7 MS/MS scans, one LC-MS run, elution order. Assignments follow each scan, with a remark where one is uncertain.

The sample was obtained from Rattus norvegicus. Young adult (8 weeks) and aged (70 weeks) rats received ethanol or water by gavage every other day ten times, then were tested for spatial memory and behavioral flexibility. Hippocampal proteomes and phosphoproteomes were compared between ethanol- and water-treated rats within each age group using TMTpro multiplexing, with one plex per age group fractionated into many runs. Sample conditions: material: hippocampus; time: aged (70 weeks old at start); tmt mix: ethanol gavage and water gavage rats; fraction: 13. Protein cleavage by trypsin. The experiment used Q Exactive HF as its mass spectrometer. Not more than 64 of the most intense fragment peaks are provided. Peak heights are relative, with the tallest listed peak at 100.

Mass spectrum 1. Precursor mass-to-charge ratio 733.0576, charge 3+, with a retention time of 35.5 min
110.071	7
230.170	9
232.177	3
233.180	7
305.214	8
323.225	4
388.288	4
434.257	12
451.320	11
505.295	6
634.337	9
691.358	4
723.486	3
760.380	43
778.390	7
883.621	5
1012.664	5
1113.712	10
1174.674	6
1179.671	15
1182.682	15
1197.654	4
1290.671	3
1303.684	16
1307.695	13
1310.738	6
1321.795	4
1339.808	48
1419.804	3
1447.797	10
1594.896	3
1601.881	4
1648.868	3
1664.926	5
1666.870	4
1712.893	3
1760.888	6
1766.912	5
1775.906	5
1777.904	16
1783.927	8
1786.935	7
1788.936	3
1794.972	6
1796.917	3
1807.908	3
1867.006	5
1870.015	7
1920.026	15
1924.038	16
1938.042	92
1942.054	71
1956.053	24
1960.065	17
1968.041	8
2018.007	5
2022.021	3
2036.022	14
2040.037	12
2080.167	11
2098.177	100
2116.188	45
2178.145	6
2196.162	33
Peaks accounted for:
451.320	y1
883.621	y2
1012.664	y3
1113.712	y4
1339.808	y6
434.257	b1
505.295	b2
634.337	b3
691.358	b4
1321.795	y6-H2O
1594.896	y9-H3PO4
760.380	b5-H3PO4
1648.868	b10-H3PO4
305.214	intact tag
Interpretation: [TMTpro]-EAEGS[Phospho]PETEK[TMTpro]K[TMTpro]
Certainty: 0.95

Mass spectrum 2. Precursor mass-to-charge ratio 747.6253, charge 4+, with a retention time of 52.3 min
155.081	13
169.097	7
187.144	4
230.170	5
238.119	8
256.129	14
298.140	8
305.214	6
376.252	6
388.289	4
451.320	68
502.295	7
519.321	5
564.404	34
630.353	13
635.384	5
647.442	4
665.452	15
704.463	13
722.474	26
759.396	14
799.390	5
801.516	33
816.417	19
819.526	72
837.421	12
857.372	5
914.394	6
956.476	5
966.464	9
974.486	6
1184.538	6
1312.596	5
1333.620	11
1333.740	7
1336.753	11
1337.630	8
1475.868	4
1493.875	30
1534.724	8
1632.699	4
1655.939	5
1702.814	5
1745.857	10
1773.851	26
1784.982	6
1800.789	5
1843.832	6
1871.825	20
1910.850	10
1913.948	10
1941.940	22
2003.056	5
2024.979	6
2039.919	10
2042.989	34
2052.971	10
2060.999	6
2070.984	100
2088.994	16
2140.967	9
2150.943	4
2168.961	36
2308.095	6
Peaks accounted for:
451.320	y1
564.404	y2
665.452	y3
722.474	y4
819.526	y5
1655.939	y14
1784.982	y15
2003.056	y17
376.252	b1
857.372	b5
914.394	b6
1632.699	b13
1800.789	b15
1871.825	b16
2039.919	b18
2168.961	b19
647.442	y3-H2O
704.463	y4-H2O
801.516	y5-H2O
1493.875	y12-H2O
502.295	b3-H3PO4
630.353	b4-H3PO4
759.396	b5-H3PO4
816.417	b6-H3PO4
974.486	b8-H3PO4
1534.724	b13-H3PO4
1702.814	b15-H3PO4
1773.851	b16-H3PO4
1941.940	b18-H3PO4
2070.984	b19-H3PO4
2150.943	b19-H2O
1843.832	a16
2140.967	a19
155.081	int. PG
169.097	int. PA
238.119	int. PGT-H2O
256.129	int. PGT
298.140	int. PAE
305.214	intact tag
Interpretation: [TMTpro]-AGS[Phospho]QEGASMEGSRPAAPAEPGTLK[TMTpro]
Certainty: 0.98

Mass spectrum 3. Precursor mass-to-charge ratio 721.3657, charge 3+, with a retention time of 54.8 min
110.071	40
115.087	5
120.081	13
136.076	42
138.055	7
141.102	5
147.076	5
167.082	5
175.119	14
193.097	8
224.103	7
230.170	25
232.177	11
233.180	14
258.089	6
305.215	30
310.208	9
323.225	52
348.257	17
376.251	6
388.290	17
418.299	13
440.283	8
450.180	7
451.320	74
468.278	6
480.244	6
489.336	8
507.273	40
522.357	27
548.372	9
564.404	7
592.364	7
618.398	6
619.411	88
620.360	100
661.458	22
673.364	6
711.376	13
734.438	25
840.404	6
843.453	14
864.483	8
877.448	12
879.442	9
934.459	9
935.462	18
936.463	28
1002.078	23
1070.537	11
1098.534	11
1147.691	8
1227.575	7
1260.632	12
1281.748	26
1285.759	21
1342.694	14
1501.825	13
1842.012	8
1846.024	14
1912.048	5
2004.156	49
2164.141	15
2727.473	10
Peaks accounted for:
451.320	y1
522.357	y2
619.411	y3
310.208	y3(2+)
734.438	y4
507.273	b2
620.360	b3
877.448	b5
934.459	b6
592.364	a3
136.076	imm. Y
305.215	intact tag
935.462	b6 isotope
936.463	b6 2nd isotope
Interpretation: [TMTpro]-SDLPC[Carbamidomethyl]GYEAEDPAK[TMTpro] with an M+2 precursor
Certainty: 0.99

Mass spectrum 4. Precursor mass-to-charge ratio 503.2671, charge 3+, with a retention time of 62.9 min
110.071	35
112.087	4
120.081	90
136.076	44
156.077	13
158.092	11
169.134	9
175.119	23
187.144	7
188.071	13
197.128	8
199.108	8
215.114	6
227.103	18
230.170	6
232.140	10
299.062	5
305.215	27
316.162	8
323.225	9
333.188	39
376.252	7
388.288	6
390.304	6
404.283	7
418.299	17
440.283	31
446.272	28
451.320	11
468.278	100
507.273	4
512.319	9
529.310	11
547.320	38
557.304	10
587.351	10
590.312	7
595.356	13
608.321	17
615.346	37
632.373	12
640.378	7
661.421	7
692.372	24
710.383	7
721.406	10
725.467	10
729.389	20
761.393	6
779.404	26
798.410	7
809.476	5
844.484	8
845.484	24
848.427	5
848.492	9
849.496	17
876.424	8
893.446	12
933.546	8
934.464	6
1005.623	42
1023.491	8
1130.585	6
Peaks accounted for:
175.119	y1
232.140	y2
333.188	y3
446.272	y4
547.320	y5
710.383	y6
779.404	y7
893.446	y8
468.278	b1
615.346	b2
729.389	b3
798.410	b4
158.092	y1-NH3
215.114	y2-NH3
316.162	y3-NH3
529.310	y5-H2O
692.372	y6-H2O
761.393	y7-H2O
876.424	y8-NH3
1023.491	y9-NH3
440.283	a1
587.351	a2
112.087	imm. R-NH3
120.081	imm. F
136.076	imm. Y
305.215	intact tag
Interpretation: [TMTpro]-YFNS[Dehydrated]YTLTGR
Certainty: 0.85

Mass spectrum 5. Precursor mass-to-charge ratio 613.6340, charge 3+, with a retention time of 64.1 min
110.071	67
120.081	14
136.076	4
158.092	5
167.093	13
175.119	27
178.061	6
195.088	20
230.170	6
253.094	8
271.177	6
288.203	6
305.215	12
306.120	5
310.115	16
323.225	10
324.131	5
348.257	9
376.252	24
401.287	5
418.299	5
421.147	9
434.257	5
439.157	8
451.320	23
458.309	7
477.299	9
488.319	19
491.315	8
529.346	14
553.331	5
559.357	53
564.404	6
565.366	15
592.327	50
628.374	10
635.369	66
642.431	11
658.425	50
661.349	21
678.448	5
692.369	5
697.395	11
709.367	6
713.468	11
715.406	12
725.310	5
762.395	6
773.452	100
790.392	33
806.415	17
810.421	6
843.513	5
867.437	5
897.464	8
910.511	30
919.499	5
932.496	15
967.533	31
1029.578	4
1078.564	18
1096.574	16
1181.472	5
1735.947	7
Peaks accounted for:
175.119	y1
288.203	y2
401.287	y3
488.319	y4
559.357	y5
658.425	y6
773.452	y7
910.511	y8
967.533	y9
1096.574	y10
376.252	b1
477.299	b2
592.327	b3
1181.472	b8
158.092	y1-NH3
271.177	y2-NH3
1078.564	y10-H2O
725.310	b4-H2O
348.257	a1
167.093	int. GH-CO
195.088	int. GH
253.094	int. HD
306.120	int. EGH-H2O
310.115	int. GHD
324.131	int. EGH
439.157	int. EGHD
110.071	imm. H
305.215	intact tag
Interpretation: [TMTpro]-ATDC[Trioxidation]EGHDVASLLR
Certainty: 0.90

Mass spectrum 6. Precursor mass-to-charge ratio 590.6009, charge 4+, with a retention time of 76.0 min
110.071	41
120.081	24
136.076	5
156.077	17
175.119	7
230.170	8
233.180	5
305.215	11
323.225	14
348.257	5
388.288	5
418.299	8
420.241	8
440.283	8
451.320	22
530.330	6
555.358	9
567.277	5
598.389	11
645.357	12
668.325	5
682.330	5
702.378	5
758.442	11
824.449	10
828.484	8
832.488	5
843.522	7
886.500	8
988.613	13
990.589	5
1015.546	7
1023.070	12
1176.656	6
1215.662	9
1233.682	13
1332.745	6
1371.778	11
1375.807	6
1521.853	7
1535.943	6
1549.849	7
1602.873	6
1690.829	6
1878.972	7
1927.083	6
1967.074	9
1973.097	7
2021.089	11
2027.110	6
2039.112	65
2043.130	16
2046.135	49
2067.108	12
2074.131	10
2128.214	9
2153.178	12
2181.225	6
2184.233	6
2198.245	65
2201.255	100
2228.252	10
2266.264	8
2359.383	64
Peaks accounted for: none
Interpretation: not identified

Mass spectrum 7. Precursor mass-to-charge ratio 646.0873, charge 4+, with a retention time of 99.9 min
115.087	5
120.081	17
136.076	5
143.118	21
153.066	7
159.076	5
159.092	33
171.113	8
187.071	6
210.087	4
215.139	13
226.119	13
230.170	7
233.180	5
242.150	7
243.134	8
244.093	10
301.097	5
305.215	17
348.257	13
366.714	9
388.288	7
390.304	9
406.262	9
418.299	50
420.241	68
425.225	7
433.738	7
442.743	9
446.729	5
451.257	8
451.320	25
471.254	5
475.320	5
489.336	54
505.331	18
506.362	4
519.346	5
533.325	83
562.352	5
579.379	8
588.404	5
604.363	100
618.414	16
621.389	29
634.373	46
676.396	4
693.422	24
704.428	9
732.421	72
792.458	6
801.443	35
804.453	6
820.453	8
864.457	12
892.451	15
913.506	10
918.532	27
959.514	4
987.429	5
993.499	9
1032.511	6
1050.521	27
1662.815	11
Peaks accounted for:
451.320	y1
579.379	y2
693.422	y3
918.532	y5
1662.815	y11
406.262	b1
519.346	b2
634.373	b3
820.453	b4
562.352	y2-NH3
676.396	y3-NH3
804.453	y4-NH3
451.257	y5-NH3(2+)
792.458	a4
120.081	imm. F
159.092	imm. W
305.215	intact tag
Interpretation: [TMTpro]-TIDWVSFVEIMPQNQK[TMTpro] with a calcium ion in place of two protons (+37.947 Da); the site is not settled
Certainty: 0.90